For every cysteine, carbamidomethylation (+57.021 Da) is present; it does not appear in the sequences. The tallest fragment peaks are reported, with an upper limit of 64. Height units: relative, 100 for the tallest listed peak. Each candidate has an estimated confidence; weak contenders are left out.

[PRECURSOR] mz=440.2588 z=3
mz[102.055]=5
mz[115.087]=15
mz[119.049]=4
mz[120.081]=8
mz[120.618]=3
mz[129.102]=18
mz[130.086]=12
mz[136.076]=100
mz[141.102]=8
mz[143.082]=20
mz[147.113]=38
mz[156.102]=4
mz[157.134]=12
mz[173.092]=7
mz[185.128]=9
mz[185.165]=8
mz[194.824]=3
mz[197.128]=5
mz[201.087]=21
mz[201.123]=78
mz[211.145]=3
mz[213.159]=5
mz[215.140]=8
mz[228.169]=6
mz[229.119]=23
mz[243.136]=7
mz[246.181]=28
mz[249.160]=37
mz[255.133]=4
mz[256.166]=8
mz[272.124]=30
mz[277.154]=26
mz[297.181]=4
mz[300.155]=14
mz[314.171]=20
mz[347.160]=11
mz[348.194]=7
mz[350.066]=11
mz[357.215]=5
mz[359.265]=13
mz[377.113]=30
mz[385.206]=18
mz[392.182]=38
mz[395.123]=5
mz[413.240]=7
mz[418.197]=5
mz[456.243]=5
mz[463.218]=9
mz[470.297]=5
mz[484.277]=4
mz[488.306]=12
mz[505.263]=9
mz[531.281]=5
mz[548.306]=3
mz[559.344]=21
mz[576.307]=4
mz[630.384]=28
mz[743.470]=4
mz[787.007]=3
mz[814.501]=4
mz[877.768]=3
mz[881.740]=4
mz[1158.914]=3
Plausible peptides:
1) DLYLALAAEIVK [0.99]
PTMs: none
Calculated monoisotopic mass: 1317.7544 Da
Mass error: +0.1 ppm
Explained intensity: 81%
Bonds covered: 10 of 11
Measured neutral mass: 1317.755 Da
Residues the ladder does not order: D1-L2
What each peak is: 147.113 [y1 +K]; 246.181 [y2 +V]; 359.265 [y3 +I]; 488.306 [y4 +E]; 559.344 [y5 +A]; 630.384 [y6 +A]; 743.470 [y7 +L]; 814.501 [y8 +A]; 229.119 [b2 +DL]; 392.182 [b3 +Y]; 505.263 [b4 +L]; 576.307 [b5 +A]; 129.102 [y1-18]; 130.086 [y1-17]; 228.169 [y2-18]; 470.297 [y4-18]; 201.123 [a2]; 548.306 [a5]; 115.087 [int. AA-28]; 143.082 [int. AA]; 157.134 [int. LA-28]; 173.092 [int. AE-28]; 185.128 [int. LA]; 185.165 [int. IV-28]; 201.087 [int. AE]; 213.159 [int. IV]; 215.140 [int. EI-28]; 243.136 [int. EI]; 249.160 [int. LY-28]; 256.166 [int. ALA]; 272.124 [int. AAE]; 277.154 [int. LY]; 314.171 [int. AEI]; 348.194 [int. YLA]; 385.206 [int. LAAE]; 413.240 [int. AEIV]; 102.055 [imm(E)]; 136.076 [imm(Y)]

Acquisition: Digestion protease: trypsin. For these measurements the instrument was Q Exactive and fragmentation was done by HCD.